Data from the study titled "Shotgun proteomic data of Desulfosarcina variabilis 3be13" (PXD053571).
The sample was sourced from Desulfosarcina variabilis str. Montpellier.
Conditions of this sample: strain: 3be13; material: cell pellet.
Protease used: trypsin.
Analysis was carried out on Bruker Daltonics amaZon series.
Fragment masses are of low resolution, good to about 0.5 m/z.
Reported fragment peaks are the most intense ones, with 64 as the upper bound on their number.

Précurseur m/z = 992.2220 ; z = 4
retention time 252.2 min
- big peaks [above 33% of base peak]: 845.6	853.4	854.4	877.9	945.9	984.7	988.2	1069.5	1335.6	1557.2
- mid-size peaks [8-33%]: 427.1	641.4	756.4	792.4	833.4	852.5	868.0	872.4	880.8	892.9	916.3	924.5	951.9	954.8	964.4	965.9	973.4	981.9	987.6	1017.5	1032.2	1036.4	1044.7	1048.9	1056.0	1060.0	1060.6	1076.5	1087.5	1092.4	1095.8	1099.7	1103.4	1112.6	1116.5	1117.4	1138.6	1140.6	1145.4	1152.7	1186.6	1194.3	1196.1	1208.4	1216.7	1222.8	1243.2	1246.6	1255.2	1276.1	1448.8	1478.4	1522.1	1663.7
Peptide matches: {"ADISFVGTWKDDIKIDQEAVASYVGGEFAPN(deam)GGAHSGR": 0.85}
Modified residues: deamidation on N31
Molecular formula: C175H261N47O59
Monoisotopic mass: 3964.8868 Da
Backbone bonds with an ion: 12 of 37
Measured neutral mass: 3964.859 Da
Residues whose order the peaks leave open: A1-S4, F5-K10, I13-I15, D16-Q17, E18-V20, S22-F28, G32-R38
Peak assignments: 641.4 y(7); 756.4 y(8); 845.6 b(15)++; 853.4 y(9); 854.4 y(9) 13C; 868.0 y(18)++; 877.9 y(26)+++; 916.3 y(27)+++; 924.5 y(10); 954.8 y(28)+++; 1017.5 y(21)++; 1116.5 b(20)++; 1186.6 b(22)-H2O++ or y(24)-H2O++; 1194.3 y(34)+++; 1335.6 b(12); 1522.1 b(28)++; 1557.2 b(29)++; 1663.7 y(17)